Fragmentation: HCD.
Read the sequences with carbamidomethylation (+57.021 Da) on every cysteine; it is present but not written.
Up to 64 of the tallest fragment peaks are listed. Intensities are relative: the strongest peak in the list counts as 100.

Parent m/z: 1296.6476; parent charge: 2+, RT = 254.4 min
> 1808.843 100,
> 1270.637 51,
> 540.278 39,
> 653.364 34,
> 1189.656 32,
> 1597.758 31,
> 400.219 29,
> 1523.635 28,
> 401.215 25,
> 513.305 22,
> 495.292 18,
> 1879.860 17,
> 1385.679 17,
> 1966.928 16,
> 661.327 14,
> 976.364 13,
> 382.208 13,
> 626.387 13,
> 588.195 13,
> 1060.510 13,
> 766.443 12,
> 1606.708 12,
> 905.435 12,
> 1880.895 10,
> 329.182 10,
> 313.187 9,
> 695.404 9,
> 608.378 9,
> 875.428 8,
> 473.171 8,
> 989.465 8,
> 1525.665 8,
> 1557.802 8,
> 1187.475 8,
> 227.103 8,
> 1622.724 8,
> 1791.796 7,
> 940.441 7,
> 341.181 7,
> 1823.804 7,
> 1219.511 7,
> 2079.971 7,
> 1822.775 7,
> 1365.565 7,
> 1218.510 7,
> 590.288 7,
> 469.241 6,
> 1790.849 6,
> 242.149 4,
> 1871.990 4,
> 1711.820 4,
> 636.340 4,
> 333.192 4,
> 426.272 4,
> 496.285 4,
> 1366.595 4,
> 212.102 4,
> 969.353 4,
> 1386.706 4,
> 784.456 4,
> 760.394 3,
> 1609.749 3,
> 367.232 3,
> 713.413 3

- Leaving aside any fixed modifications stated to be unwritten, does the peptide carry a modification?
  Negative.

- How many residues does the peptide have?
  Length: 24 residues.

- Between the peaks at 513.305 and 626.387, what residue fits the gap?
  For a gap of 113.082, the match is leucine or isoleucine (L/I), with residue mass 113.084.

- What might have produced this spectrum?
  SIQALLSAPNPDDPLANDVAEQWK
Estimated probability: 0.99

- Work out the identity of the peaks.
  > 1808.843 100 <y16>,
> 1270.637 51 <y11>,
> 540.278 39 <?>,
> 653.364 34 <?>,
> 1189.656 32 <?>,
> 1597.758 31 <y14>,
> 400.219 29 <b4>,
> 1523.635 28 <?>,
> 401.215 25 <?>,
> 513.305 22 <b5>,
> 495.292 18 <b5-H2O>,
> 1879.860 17 <y17>,
> 1385.679 17 <y12>,
> 1966.928 16 <y18>,
> 661.327 14 <y5>,
> 976.364 13 <?>,
> 382.208 13 <b4-H2O>,
> 626.387 13 <b6>,
> 588.195 13 <?>,
> 1060.510 13 <y9>,
> 766.443 12 <b8-H2O>,
> 1606.708 12 <?>,
> 905.435 12 <?>,
> 1880.895 10 <?>,
> 329.182 10 <b3>,
> 313.187 9 <internal-IQA>,
> 695.404 9 <b7-H2O>,
> 608.378 9 <b6-H2O>,
> 875.428 8 <y7>,
> 473.171 8 <?>,
> 989.465 8 <y8>,
> 1525.665 8 <?>,
> 1557.802 8 <?>,
> 1187.475 8 <?>,
> 227.103 8 <?>,
> 1622.724 8 <?>,
> 1791.796 7 <y16-NH3>,
> 940.441 7 <y17(2+)>,
> 341.181 7 <?>,
> 1823.804 7 <?>,
> 1219.511 7 <?>,
> 2079.971 7 <y19>,
> 1822.775 7 <?>,
> 1365.565 7 <?>,
> 1218.510 7 <?>,
> 590.288 7 <y4>,
> 469.241 6 <?>,
> 1790.849 6 <y16-H2O>,
> 242.149 4 <internal-IQ>,
> 1871.990 4 <?>,
> 1711.820 4 <y15>,
> 636.340 4 <?>,
> 333.192 4 <y2>,
> 426.272 4 <internal-IQAL>,
> 496.285 4 <b5-NH3>,
> 1366.595 4 <?>,
> 212.102 4 <internal-PN>,
> 969.353 4 <?>,
> 1386.706 4 <?>,
> 784.456 4 <b8>,
> 760.394 3 <y6>,
> 1609.749 3 <?>,
> 367.232 3 <?>,
> 713.413 3 <b7>

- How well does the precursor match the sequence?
  Error -2.4 ppm vs. calculated m/z 1296.6506.

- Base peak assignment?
  Ion y16 is the peak at m/z 1808.843: the last 16 residues (PNPDDPLANDVAEQWK), charge 1+.